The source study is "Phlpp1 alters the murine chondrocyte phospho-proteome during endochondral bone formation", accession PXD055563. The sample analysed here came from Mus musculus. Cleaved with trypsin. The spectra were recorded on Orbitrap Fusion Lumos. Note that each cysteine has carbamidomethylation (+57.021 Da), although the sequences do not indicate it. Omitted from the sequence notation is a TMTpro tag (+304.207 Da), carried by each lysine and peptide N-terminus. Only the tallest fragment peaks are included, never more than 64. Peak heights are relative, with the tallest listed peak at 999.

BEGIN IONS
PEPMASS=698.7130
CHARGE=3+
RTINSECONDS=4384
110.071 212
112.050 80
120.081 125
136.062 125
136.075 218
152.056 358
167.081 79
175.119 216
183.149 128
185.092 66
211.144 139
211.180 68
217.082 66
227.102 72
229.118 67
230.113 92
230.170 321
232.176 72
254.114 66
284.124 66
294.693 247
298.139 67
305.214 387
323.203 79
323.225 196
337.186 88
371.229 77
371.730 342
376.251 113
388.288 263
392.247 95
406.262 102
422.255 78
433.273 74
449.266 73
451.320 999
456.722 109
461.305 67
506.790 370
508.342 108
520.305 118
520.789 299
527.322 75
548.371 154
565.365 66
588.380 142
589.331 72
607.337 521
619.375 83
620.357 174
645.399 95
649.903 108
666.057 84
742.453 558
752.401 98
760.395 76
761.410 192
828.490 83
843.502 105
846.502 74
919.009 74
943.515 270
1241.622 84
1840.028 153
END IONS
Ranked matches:
1. GSASPGLS(ph)PLTPGHK	near certain
Mods: phosphorylation on S8; Molecular formula: C77[13C]14H151N20[15N]4O29P; Error: +0.2 ppm; Explained intensity: 49%; Bond coverage: 10 of 14; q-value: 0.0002
Marked peaks:
m/z 110.07: immonium H
m/z 167.08: internal SP-H2O
m/z 183.15: internal PL-CO
m/z 185.09: internal SP
m/z 211.14: internal PL
m/z 294.69: y2++
m/z 305.21: tag ion
m/z 323.20: y3++
m/z 371.73: y4++
m/z 422.26: y5++
m/z 449.27: b2+
m/z 451.32: y1+
m/z 520.31: b3+
m/z 527.32: y7++
m/z 588.38: y2+
m/z 589.33: b4-H2O+
m/z 607.34: b4+
m/z 645.40: y3+
m/z 666.06: precursor-H3PO4+++
m/z 742.45: y4+
m/z 761.41: b6+
m/z 843.50: y5+
m/z 943.52: b8-H3PO4+